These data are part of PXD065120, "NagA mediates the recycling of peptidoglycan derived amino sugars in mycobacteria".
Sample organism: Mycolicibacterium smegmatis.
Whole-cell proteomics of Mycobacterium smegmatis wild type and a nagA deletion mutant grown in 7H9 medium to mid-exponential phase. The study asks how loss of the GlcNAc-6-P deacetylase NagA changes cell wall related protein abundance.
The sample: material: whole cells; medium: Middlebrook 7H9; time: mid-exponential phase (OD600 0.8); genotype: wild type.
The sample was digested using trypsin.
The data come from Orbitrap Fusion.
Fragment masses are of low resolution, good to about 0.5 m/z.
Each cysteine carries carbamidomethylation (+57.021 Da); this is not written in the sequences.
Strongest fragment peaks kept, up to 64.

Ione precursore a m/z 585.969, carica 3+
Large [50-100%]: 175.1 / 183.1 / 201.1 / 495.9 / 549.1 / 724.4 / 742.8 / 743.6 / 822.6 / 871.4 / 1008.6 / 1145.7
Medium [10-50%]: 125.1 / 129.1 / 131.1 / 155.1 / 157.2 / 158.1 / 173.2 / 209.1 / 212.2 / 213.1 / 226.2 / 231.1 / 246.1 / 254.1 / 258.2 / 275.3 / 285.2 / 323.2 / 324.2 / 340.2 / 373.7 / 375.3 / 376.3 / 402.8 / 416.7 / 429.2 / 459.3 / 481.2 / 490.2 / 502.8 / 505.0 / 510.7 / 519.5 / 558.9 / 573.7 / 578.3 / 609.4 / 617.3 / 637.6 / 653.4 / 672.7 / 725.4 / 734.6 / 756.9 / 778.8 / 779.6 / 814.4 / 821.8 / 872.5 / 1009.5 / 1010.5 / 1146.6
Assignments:
ion	m/z
y1 +R	175.1
y3 +LS	375.3
y4 +D	490.2
y5 +Y	653.4
y6 +A	724.4
y7 +F	871.4
y8 +H	1008.6
y8²⁺	505.0
y9 +H	1145.7
y9²⁺	573.7
y10²⁺ +K	637.6
y12²⁺ +PN	742.8
y13²⁺ +A	778.8
y13³⁺	519.5
y14²⁺ +S	821.8
b2 +LS	201.1
y1-H2O	157.2
y1-NH3	158.1
b2-H2O	183.1
b3-H2O	254.1
a2	173.2
y12³⁺ or y8-H2O²⁺	495.9
y7 M+1	872.5
y8 M+1	1009.5
y9 M+1	1146.6
Possible identities:
#1 LSAPNKHHFAYDLSR: firm, 99%
Chemical formula: C79H118N24O22
Explained intensity: 51%
Protein match: Uricase (MSMEI_1258, I7G578)
Organism: Mycolicibacterium smegmatis
Precursor neutral mass: 1754.885 Da
Order not shown by the fragments: P4-N5, L13-S14